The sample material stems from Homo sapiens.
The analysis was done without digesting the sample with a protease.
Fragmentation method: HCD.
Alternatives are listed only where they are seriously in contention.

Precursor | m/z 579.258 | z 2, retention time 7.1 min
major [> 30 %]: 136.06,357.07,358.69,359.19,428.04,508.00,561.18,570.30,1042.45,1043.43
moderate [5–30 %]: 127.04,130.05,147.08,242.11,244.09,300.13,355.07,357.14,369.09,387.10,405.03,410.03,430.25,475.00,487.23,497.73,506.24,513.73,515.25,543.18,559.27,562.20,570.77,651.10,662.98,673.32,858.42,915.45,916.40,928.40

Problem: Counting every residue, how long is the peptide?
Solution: A total of 10 residues.

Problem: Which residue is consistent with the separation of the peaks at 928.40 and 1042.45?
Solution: The observed gap, 114.05, agrees with the residue mass of asparagine (N), 114.04.

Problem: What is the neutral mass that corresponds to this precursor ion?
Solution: 1156.501 Da, calculated as (m/z − 1.00728) × 2.

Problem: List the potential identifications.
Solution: (ac)-AQDQGEKENP - confident, 99%

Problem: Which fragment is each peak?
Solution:
673.32	y6
916.40	y8
242.11	b2
357.14	b3
928.40	b8
1042.45	b9
513.73	y9-H2O^2+
1043.43	b9 13C

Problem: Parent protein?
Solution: Large ribosomal subunit protein uL5 (RPL11, P62913), residues 2 to 11.

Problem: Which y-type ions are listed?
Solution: y6 and y8.

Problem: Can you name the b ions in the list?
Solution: b2, b3, b8 and b9.